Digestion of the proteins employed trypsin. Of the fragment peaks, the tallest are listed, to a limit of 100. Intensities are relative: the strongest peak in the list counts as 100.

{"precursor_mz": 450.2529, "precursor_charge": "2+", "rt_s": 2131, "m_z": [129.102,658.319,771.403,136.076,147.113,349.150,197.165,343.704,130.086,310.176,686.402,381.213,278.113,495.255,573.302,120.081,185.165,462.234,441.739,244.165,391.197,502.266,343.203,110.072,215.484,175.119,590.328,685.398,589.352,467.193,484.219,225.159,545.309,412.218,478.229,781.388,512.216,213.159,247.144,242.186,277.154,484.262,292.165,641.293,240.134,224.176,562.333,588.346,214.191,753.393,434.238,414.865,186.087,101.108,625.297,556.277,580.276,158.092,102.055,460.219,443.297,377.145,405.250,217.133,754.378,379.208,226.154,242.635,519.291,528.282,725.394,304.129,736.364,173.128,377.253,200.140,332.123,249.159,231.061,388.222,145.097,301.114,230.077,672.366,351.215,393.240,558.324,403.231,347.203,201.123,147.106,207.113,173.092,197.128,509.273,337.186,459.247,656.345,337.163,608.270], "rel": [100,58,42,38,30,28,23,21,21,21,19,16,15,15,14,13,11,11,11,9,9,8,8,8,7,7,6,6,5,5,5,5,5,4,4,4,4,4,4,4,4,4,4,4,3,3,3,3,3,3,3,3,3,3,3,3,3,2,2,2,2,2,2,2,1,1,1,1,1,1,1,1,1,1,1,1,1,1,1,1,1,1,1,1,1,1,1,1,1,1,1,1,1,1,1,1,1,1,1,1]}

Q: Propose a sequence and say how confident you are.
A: {"KIYNAYK": 0.99}

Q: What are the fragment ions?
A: 101.108 = a1 | 129.102 = y1-H2O | 130.086 = y1-NH3 | 136.076 = Y immonium | 147.113 = y1 | 158.092 = int NA-CO | 186.087 = int NA | 214.191 = a2 | 224.176 = b2-H2O | 225.159 = b2-NH3 | 242.186 = b2 | 249.159 = int IY-CO | 277.154 = int IY | 278.113 = int YN | 292.165 = y2-H2O | 310.176 = y2 | 349.150 = int YNA | 377.253 = a3 | 381.213 = y3 | 388.222 = b3-NH3 | 391.197 = int IYN | 405.250 = b3 | 441.739 = precursor-NH3^2 | 462.234 = int IYNA | 478.229 = y4-NH3 | 495.255 = y4 | 502.266 = b4-NH3 | 512.216 = int YNAY | 519.291 = b4 | 562.333 = a5 | 573.302 = b5-NH3 | 590.328 = b5 | 641.293 = y5-NH3 | 658.319 = y5 | 725.394 = a6 | 736.364 = b6-NH3 | 753.393 = b6 | 754.378 = y6-NH3 | 771.403 = y6

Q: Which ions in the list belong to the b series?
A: b2, b3, b4, b5 and b6.

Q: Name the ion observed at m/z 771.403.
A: It is y6 at m/z 771.403: the last 6 residues (IYNAYK), charge 1+.

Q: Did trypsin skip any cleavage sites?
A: Missed sites: 1, after K1.